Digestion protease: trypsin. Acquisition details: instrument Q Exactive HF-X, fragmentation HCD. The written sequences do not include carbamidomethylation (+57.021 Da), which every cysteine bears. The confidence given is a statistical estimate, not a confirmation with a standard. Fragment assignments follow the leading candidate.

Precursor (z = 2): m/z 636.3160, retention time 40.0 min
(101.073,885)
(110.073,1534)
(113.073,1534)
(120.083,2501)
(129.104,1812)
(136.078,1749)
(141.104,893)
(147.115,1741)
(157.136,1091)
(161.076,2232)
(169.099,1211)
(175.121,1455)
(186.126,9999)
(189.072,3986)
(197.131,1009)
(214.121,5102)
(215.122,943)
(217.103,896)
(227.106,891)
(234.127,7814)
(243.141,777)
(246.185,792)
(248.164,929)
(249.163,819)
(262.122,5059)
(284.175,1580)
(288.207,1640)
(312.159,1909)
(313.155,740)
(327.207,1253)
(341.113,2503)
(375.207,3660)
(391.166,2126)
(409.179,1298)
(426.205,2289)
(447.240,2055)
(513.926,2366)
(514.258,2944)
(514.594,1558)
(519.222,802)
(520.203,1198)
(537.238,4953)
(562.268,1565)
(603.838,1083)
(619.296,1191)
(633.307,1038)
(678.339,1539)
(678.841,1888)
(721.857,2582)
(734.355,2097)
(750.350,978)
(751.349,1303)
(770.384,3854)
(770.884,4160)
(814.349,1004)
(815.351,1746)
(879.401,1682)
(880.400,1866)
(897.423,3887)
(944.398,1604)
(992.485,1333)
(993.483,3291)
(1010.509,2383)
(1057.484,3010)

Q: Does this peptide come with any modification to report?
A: Yes, as follows: deamidation on N7.

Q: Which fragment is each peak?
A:
- 147.115: y(1) +K
- 284.175: y(2) +H
- 447.240: y(3) +Y
- 562.268: y(4) +N(+0.98)
- 633.307: y(5) +A
- 734.355: y(6) +T
- 897.423: y(7) +Y
- 1010.509: y(8) +L
- 262.122: b(2) +NF
- 375.207: b(3) +L
- 129.104: y(1)-H2O
- 880.400: y(7)-NH3
- 993.483: y(8)-NH3
- 234.127: a(2)
- 110.073: H immonium
- 120.083: F immonium
- 136.078: Y immonium

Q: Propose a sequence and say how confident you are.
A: NFLYTAN(+0.98)YHK
Est. probability: 99%